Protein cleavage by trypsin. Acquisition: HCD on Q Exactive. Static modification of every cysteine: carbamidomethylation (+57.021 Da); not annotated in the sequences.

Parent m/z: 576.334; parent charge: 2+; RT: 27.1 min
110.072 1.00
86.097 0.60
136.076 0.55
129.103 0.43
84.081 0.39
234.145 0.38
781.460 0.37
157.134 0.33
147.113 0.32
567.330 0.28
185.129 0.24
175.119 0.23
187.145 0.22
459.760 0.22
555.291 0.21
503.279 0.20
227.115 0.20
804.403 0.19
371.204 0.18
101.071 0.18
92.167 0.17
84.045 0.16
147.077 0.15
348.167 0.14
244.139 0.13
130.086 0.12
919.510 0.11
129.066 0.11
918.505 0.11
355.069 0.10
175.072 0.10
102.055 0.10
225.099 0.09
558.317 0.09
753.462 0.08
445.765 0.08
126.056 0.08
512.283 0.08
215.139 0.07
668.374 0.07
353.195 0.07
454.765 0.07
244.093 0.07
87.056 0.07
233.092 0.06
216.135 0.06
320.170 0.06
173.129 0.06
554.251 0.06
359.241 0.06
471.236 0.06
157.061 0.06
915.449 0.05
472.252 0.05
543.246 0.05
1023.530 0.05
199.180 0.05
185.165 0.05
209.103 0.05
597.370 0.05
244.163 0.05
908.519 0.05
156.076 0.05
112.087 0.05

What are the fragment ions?
84.081 -> Imm-K-NH3; 86.097 -> Imm-L/I; 110.072 -> Imm-H; 112.087 -> Imm-R-NH3; 129.103 -> y1-H2O; 130.086 -> y1-NH3; 147.113 -> y1; 216.135 -> y2-H2O; 225.099 -> int HS; 227.115 -> b2-NH3; 234.145 -> y2; 244.139 -> b2; 353.195 -> y3-H2O; 371.204 -> y3; 445.765 -> y8-H2O 2+; 454.765 -> y8 2+; 459.760 -> b8 2+; 503.279 -> b9 2+; 555.291 -> b5; 567.330 -> p-H2O 2+; 597.370 -> y5; 668.374 -> b6; 753.462 -> a7; 781.460 -> b7; 908.519 -> y8; 918.505 -> b8; 919.510 -> b8 isotope

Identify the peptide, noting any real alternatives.
SRPVDILHSK, high

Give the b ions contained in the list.
b2, b5, b6, b7, b8 and b9.

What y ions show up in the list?
y1, y2, y3, y5 and y8.